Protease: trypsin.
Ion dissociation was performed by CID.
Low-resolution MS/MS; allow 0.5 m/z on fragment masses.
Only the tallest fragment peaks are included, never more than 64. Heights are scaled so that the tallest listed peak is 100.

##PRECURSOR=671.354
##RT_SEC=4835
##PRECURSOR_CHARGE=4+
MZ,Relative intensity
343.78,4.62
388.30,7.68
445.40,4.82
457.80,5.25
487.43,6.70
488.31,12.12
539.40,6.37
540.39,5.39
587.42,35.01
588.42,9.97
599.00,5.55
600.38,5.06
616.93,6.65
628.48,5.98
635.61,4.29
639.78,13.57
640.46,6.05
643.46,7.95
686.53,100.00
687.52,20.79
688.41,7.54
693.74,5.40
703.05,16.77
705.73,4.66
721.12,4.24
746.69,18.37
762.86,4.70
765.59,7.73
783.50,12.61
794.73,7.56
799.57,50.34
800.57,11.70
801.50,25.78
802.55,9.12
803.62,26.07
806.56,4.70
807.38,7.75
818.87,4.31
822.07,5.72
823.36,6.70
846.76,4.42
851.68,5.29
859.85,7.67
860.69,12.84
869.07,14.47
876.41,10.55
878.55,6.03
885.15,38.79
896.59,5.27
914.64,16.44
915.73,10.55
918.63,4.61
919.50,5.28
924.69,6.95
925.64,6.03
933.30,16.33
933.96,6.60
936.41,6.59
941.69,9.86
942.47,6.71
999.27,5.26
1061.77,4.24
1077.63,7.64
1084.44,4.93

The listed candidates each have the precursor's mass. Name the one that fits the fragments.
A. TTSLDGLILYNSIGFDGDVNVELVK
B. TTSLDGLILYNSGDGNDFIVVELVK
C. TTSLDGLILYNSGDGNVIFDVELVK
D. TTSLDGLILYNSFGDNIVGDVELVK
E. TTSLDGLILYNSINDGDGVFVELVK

The answer is B. The b and y ions that match come to 14 for A, 16 for B, 14 for C, 12 for D and 12 for E.

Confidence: very strong, 99%
Marked peaks: 343.78 is y6++, 488.31 is y4+, 587.42 is y5+, 588.42 is y5+ M+1, 616.93 is y11++, 639.78 is b12++, 686.53 is y6+, 687.52 is y6+ M+1, 703.05 is y13++, 746.69 is y14++, 783.50 is b8-H2O+, 799.57 is y7+, 800.57 is y7+ M+1, 801.50 is b8+, 802.55 is b8+ M+1, 803.62 is y15++, 869.07 is b17++, 885.15 is y16++, 896.59 is b9-H2O+, 914.64 is b9+, 915.73 is b9+ M+1, 941.69 is y17++, 1061.77 is y9+, 1077.63 is b10+